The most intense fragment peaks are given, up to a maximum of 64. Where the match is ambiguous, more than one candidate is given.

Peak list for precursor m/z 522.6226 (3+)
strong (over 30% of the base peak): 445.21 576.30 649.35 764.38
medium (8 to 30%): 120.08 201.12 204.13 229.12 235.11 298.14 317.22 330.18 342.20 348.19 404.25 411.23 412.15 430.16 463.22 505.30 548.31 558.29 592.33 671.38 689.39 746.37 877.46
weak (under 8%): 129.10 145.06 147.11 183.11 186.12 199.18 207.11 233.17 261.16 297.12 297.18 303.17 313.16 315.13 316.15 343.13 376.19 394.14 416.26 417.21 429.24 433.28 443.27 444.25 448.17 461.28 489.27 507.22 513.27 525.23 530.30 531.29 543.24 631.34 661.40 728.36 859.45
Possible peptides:
1. IDLSFLIDGSTSIGK (prob. 99%)
Chemical formula: C70H116N16O24 | Neutral mass: 1564.846 Da | Order not shown by the fragments: I1-D2
Peak annotations: 120.08 is Imm-F, 129.10 is y1-H2O, 145.06 is internal GS, 147.11 is y1, 186.12 is y2-H2O, 201.12 is a2, 204.13 is y2, 207.11 is internal SF-CO, 229.12 is b2, 233.17 is internal FL-CO, 235.11 is internal SF, 261.16 is internal FL, 298.14 is internal DLS-H2O, 316.15 is internal DLS, 317.22 is y3, 330.18 is internal LSF-H2O, 342.20 is b3, 348.19 is internal LSF, 404.25 is y4, 411.23 is b4-H2O, 429.24 is b4, 461.28 is internal LSFL, 463.22 is internal DLSF, 489.27 is internal FLID, 505.30 is y5, 548.31 is a5, 558.29 is b5-H2O, 576.30 is b5, 592.33 is y6, 631.34 is y7-H2O, 649.35 is y7, 661.40 is a6, 671.38 is b6-H2O, 689.39 is b6, 746.37 is y8-H2O, 764.38 is y8, 859.45 is y9-H2O, 877.46 is y9

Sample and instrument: Taxon: Homo sapiens. Protease for the digest: trypsin. Fragmentation mode: HCD.